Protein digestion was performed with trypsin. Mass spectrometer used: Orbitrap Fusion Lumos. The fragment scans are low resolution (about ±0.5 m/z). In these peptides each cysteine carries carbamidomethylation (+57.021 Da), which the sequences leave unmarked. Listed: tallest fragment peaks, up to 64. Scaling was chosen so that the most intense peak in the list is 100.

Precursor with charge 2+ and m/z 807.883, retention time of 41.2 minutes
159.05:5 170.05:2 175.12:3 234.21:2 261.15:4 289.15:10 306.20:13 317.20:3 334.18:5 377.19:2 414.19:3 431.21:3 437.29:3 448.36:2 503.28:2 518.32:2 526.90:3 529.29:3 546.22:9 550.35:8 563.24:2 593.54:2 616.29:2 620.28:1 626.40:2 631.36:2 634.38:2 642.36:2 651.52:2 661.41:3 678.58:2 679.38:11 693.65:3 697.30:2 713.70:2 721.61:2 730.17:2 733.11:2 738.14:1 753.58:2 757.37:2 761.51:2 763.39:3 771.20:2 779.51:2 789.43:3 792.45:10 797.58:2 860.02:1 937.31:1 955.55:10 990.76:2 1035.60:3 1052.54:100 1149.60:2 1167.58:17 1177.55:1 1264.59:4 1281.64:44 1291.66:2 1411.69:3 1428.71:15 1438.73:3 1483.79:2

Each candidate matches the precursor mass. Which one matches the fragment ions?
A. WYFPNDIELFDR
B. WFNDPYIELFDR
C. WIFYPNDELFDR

It's B: WFNDPYIELFDR.

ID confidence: confident, 99%
Interpreted peaks: y8 (1052.54) | y10 (1281.64) | y9 (1167.58) | y11 (1428.71) | a2 (306.20) | y5 (679.38) | y7 (955.55) | y6 (792.45) | b4-NH3 (546.22) | y4 (550.35) | b2 (334.18) | y10-NH3 (1264.59) | b3-NH3 (431.21) | y1 (175.12) | y8²⁺ (526.90) | b2-NH3 (317.20) | y3 (437.29) | y11-NH3 (1411.69) | y8-NH3 (1035.60) | y5-H2O (661.41) | b4 (563.24) | b3 (448.36) | b5-H2O (642.36) | y9-H2O (1149.60)